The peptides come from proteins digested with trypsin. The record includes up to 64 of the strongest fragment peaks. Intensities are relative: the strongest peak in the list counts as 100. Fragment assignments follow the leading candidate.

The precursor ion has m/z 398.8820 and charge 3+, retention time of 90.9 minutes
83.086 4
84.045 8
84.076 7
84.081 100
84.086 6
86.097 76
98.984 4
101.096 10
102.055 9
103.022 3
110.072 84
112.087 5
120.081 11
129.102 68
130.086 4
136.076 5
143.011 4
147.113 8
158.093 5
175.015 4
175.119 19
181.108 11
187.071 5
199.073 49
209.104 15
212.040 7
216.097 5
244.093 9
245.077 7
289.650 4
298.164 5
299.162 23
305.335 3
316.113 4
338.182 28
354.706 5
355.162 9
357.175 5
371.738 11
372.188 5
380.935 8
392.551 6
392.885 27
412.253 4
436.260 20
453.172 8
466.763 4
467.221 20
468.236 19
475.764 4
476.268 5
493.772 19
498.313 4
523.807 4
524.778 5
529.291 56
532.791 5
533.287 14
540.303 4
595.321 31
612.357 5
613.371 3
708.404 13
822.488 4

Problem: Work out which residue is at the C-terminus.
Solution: Arginine, written R.

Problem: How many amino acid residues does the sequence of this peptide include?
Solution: The peptide is 10 residues long.

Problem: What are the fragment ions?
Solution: y1 (175.119) | y6 2+ (371.738) | y7 2+ (436.260) | y8 2+ (493.772) | y9 2+ (529.291) | b2 (209.104) | b4 (453.172) | y1-NH3 (158.093) | y4-NH3 (498.313) | y5-NH3 (612.357) | a2 (181.108) | parent-H2O 3+ (392.885) | internal ADE (316.113) | internal ELN (357.175) | internal LNAI (412.253) | immonium E-H2O (84.045) | immonium L/I (86.097) | immonium E (102.055) | immonium H (110.072) | immonium R-NH3 (112.087)

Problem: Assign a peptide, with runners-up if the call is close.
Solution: HADELNAIRR
Match probability: 98%

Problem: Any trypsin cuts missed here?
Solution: 1, after R9.